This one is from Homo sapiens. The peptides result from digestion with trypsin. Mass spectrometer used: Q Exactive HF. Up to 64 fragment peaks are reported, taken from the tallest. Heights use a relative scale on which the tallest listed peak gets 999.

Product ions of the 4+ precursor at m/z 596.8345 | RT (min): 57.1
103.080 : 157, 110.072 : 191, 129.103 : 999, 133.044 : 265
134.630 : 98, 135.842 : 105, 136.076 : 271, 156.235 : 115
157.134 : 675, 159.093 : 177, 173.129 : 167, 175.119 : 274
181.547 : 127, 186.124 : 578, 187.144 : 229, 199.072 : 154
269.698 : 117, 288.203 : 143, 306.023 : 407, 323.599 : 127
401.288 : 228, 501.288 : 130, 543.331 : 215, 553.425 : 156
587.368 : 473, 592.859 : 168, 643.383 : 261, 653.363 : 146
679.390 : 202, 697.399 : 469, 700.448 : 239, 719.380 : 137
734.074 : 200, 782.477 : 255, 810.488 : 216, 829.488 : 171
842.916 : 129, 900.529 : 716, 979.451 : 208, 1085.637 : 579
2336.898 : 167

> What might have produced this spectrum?
- ALGRPTTLC(cam)ETVGKAEIWLIR (confident, 99%)

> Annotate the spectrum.
immonium C(cam) 133.04, a2+ 157.13, immonium W 159.09, y1+ 175.12, internal-GK 186.12, y2+ 288.20, y3+ 401.29, y9++ 543.33, y4+ 587.37, y10++ 592.86, y11++ 643.38, b7-H2O+ 679.39, b7+ 697.40, y5+ 700.45, y19+++ 734.07, b8+ 810.49, y6+ 829.49, y7+ 900.53, y9+ 1085.64

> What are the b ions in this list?
b7 and b8.

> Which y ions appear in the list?
y1, y2, y3, y4, y5, y6, y7, y9, y10, y11 and y19.